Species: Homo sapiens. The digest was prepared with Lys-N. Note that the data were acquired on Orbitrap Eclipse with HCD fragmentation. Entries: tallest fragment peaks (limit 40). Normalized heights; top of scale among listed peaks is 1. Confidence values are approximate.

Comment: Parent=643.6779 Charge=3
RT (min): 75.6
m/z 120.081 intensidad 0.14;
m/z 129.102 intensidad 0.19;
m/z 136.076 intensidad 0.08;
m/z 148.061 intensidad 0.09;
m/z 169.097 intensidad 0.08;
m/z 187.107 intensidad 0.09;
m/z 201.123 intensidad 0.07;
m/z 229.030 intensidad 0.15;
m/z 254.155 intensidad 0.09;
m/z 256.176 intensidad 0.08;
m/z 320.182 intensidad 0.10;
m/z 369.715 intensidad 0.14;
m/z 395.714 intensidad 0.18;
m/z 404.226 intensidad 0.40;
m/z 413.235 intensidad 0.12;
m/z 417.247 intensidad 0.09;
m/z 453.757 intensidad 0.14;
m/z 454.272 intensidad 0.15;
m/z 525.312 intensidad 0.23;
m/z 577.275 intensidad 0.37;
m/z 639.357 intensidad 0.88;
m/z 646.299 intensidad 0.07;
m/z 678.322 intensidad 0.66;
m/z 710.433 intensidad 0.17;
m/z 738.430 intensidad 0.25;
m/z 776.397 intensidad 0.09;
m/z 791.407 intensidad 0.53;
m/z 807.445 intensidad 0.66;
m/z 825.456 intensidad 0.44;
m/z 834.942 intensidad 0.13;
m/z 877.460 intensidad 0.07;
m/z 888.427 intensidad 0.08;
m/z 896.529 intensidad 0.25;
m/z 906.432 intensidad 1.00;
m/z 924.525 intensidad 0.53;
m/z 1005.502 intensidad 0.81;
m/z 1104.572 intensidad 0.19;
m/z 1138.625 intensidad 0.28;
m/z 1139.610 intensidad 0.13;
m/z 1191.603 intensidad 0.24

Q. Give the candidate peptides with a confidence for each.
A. RVPTANVSVVDLTC[Carbamidomethyl]RLE
Estimated confidence: secure, 99%

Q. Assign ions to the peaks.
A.
148.061 → y1 +E
417.247 → y3 +RL
577.275 → y4 +C[Carbamidomethyl]
678.322 → y5 +T
791.407 → y6 +L
906.432 → y7 +D
1005.502 → y8 +V
1104.572 → y9 +V
1191.603 → y10 +S
256.176 → b2 +RV
454.272 → b4 +PT
525.312 → b5 +A
639.357 → b6 +N
320.182 → b6 2+
738.430 → b7 +V
369.715 → b7 2+
825.456 → b8 +S
413.235 → b8 2+
924.525 → b9 +V
1138.625 → b11 +VD
834.942 → b15 2+
888.427 → y7-H2O
120.081 → b2-NH3 2+
254.155 → b5-H2O 2+
807.445 → b8-H2O
404.226 → b8-H2O 2+
453.757 → b9-H2O 2+
710.433 → a7
896.529 → a9
169.097 → internal-VS-H2O
187.107 → internal-VS

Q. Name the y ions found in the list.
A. y1, y3, y4, y5, y6, y7, y8, y9 and y10.

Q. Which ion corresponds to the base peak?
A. Peak at m/z 906.432, assigned y7: the last 7 residues (DLTCRLE), charge 1+.

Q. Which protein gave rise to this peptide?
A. Glyceraldehyde-3-phosphate dehydrogenase (GAPDH, P04406), residues 234 to 250.

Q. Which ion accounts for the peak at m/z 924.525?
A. For m/z 924.525, the assignment is b9: the first 9 residues (RVPTANVSV), charge 1+.